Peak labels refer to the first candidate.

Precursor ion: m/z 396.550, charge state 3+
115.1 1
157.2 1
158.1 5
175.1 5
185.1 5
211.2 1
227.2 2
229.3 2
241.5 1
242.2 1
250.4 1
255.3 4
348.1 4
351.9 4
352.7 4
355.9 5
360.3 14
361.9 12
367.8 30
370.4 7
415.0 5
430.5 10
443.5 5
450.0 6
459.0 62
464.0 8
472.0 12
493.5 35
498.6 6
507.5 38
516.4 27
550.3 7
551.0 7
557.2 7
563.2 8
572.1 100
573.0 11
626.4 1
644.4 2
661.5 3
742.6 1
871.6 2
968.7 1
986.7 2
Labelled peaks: 158.1 y1-NH3, 175.1 y1, 185.1 b2-NH3, 360.3 b4, 415.0 y7(2+), 472.0 b9(2+), 493.5 y9(2+), 507.5 b10(2+), 551.0 y10(2+)
Assignment: SNSAQLLVEAR
Assignment confidence: 90%
Molecular formula: C49H86N16O18; Matched intensity: 26%; Bonds covered: 5 of 10; Protein: E3 ubiquitin-protein ligase ARIH2 (ARIH2, O95376); Protein positions: 111-121; Taxon: Homo sapiens; Observed mass: 1186.628 Da

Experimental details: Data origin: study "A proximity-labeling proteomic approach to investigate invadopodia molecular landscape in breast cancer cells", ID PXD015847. Species sampled: Homo sapiens. Conditions of this sample: strain: MDA-MB-231; material: cells; extract: avidin pulldown of biotinylated proteins. Digestion was done with trypsin. Analysis was carried out on LTQ Orbitrap Velos. Fragment m/z values are accurate only to about 0.5.